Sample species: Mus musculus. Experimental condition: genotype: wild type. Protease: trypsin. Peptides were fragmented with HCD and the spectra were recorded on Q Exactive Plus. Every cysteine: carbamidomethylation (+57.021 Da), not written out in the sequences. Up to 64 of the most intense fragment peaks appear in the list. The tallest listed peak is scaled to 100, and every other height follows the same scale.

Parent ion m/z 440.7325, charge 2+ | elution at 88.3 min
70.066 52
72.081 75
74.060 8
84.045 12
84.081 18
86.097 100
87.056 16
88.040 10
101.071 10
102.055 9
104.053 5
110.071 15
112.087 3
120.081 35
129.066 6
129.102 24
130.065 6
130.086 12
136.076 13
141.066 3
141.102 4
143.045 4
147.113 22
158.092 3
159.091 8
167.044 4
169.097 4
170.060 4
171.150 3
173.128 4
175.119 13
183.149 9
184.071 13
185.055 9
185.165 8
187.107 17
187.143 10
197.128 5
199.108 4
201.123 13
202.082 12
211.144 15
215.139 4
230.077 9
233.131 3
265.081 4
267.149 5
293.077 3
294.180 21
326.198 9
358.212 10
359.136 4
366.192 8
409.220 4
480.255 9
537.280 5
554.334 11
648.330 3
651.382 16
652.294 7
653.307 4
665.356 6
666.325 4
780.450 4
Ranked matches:
1. NDPLFFK [0.85]
PTMs: none | Molecular formula: C43H61N9O11 | Mass error: +1.6 ppm | Bond coverage: 4 of 6 | Source protein: Serine beta-lactamase-like protein LACTB, mitochondrial (Lactb, Q9EP89) | Residues: 314-320 | Species: Mus musculus | Order not fixed by the main ion series: N1-D2, L4-F5
Assignments: [(70.066, "Imm-P"), (84.081, "Imm-K-17"), (86.097, "Imm-L/I"), (87.056, "a1"), (88.040, "Imm-D"), (120.081, "Imm-F"), (129.102, "y1-18"), (130.086, "y1-17"), (147.113, "y1"), (183.149, "internal-PL-28"), (202.082, "a2"), (211.144, "internal-PL"), (230.077, "b2"), (294.180, "y2"), (326.198, "y5^2+"), (358.212, "internal-PLF"), (554.334, "y4"), (651.382, "y5")]